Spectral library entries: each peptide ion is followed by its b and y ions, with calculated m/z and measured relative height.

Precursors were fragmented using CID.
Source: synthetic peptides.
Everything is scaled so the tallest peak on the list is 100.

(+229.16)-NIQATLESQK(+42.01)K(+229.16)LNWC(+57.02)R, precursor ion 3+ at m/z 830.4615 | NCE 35
318.140(3.0) y(4)^2+; 335.150(3.0) y(2); 344.213(29.0) b(1);
374.682(2.0) y(5)^2+; 457.297(22.0) b(2); 521.229(13.0) y(3);
553.311(9.0) y(6)^2+; 585.356(31.0) b(3); 635.272(24.0) y(4);
638.363(23.0) y(7)^2+; 656.393(22.0) b(4); 692.885(9.0) b(10)^2+;
702.393(14.0) y(8)^2+; 745.909(100.0) y(9)^2+; 748.356(25.0) y(5);
757.441(34.0) b(5); 810.430(93.0) y(10)^2+; 866.972(15.0) y(11)^2+;
870.525(19.0) b(6); 871.514(67.0) b(11)^2+; 917.496(25.0) y(12)^2+;
928.056(35.0) b(12)^2+; 953.014(12.0) y(13)^2+; 985.078(28.0) b(13)^2+;
999.567(39.0) b(7); 1017.044(19.0) y(14)^2+; 1073.586(48.0) y(15)^2+;
1078.117(8.0) b(14)^2+; 1086.599(7.0) b(8); 1105.614(12.0) y(6);
1158.133(30.0) b(15)^2+; 1214.658(5.0) b(9); 1275.719(5.0) y(7);
1384.763(4.0) b(10); 1403.778(4.0) y(8); 1490.810(5.0) y(9);
1619.853(2.0) y(10); 1833.984(1.0) y(12)

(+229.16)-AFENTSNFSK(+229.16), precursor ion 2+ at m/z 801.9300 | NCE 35
301.207(52.1) b(1); 376.276(54.9) y(1); 448.276(46.5) b(2);
456.753(5.6) y(6)^2+; 463.308(66.2) y(2); 577.318(100.0) b(3);
578.296(28.2) y(8)^2+; 610.376(50.7) y(3); 651.830(7.0) y(9)^2+;
691.361(63.4) b(4); 724.419(73.2) y(4); 811.451(53.5) y(5);
879.441(26.8) b(6); 912.499(52.1) y(6); 993.484(38.0) b(7);
1026.542(97.2) y(7); 1140.552(39.4) b(8); 1155.584(49.3) y(8);
1227.584(31.0) b(9); 1302.653(70.4) y(9)

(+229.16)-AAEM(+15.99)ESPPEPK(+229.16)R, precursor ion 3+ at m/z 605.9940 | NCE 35
315.218(2.0) y(3)^2+; 476.793(3.0) y(6)^2+; 501.287(1.0) b(3);
520.309(13.0) y(7)^2+; 584.830(100.0) y(8)^2+; 777.365(2.0) b(5)

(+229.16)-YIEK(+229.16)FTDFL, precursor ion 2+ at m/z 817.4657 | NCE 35
393.234(3.0) b(1); 496.813(3.0) b(4)^2+; 506.318(2.0) b(2);
570.347(5.0) b(5)^2+; 620.871(5.0) b(6)^2+; 635.360(3.0) b(3);
642.313(1.0) y(5); 678.384(100.0) b(7)^2+; 751.918(14.0) b(8)^2+;
999.571(2.0) y(6); 1128.614(2.0) y(7); 1241.698(3.0) y(8)

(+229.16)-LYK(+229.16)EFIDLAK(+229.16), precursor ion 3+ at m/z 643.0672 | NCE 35
343.254(5.0) b(1); 376.276(12.0) y(1); 432.291(4.0) b(3)^2+;
447.313(11.0) y(2); 496.813(25.0) b(4)^2+; 506.318(3.0) b(2);
560.397(39.0) y(3); 570.347(34.0) b(5)^2+; 626.889(16.0) b(6)^2+;
675.424(21.0) y(4); 684.402(100.0) b(7)^2+; 711.442(5.0) y(8)^2+;
740.944(15.0) b(8)^2+; 776.463(10.0) b(9)^2+; 788.508(9.0) y(5);
792.974(19.0) y(9)^2+; 935.576(6.0) y(6); 1064.619(2.0) y(7);
1139.687(1.0) b(5); 1367.797(1.0) b(7)

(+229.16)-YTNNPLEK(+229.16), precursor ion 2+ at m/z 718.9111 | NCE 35
358.231(3.0) y(4)^2+; 376.276(100.0) y(1); 393.234(47.0) b(1);
472.274(1.0) y(6)^2+; 494.281(25.0) b(2); 505.318(54.0) y(2);
522.798(4.0) y(7)^2+; 608.324(55.0) b(3); 618.402(17.0) y(3);
722.367(19.0) b(4); 819.420(10.0) b(5); 829.498(45.0) y(5);
932.504(28.0) b(6); 943.541(42.0) y(6); 1044.589(89.0) y(7);
1061.547(74.0) b(7)

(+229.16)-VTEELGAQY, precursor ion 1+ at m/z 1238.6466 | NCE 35
430.286(5.0) b(2); 559.329(23.0) b(3); 688.371(66.0) b(4);
801.456(57.0) b(5); 858.477(67.0) b(6); 910.415(2.0) y(8);
929.514(88.0) b(7); 1057.573(100.0) b(8)